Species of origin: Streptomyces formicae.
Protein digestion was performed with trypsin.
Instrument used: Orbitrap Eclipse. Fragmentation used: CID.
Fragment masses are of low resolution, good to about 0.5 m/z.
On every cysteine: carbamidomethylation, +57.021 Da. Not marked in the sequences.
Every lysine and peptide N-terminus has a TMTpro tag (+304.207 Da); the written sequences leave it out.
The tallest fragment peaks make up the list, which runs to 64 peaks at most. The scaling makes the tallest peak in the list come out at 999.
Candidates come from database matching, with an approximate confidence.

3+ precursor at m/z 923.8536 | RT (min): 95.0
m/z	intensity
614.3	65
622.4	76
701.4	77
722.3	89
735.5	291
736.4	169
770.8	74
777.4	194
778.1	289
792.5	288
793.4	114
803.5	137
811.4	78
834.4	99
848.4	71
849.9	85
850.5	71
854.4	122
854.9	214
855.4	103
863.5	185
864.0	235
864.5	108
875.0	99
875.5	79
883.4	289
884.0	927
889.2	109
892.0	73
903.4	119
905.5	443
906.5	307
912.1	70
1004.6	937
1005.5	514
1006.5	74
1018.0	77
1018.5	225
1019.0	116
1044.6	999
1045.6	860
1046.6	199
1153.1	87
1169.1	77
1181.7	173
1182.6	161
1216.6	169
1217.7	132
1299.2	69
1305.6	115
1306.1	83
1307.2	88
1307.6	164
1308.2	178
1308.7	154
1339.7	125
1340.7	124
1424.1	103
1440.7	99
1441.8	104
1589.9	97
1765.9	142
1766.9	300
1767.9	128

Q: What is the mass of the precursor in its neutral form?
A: Using (m/z − 1.00728) × 3, the mass is 2768.539 Da.

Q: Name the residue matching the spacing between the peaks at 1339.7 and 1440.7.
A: That is a gap of 101.0, so it matches threonine (T) (residue mass 101.0).

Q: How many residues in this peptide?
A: Residues: 24.

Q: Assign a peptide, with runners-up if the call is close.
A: {"ETSLGLVPDLTGTHPLVGLVGYAR": "99%"}

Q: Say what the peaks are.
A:
  622.4 b3
  735.5 y7 or b4
  777.4 y15 2+
  792.5 b5
  793.4 b5 isotope
  834.4 y8
  863.5 b14 2+
  883.4 y17 2+
  905.5 b6
  906.5 b6 isotope
  912.1 b15 2+
  1004.6 b7
  1005.5 b7 isotope
  1018.5 y20 2+ or b17 2+
  1044.6 y10
  1153.1 b20 2+
  1169.1 y23 2+
  1181.7 y11
  1182.6 y11 isotope
  1216.6 b9
  1217.7 b9 isotope
  1339.7 y13
  1340.7 y13 isotope
  1440.7 y14
  1441.8 y14 isotope
  1765.9 y17

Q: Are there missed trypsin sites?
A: The peptide contains none.

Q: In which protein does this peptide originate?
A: Enoyl-CoA hydratase (KY5_1755c, A0A291Q5L4), residues 156 to 179.

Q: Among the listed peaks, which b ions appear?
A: b3, b5, b6, b7, b9, b14, b15 and b20.

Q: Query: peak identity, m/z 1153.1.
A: m/z 1153.1: b20 2+, the first 20 residues (ETSLGLVPDLTGTHPLVGLV), charge 2+.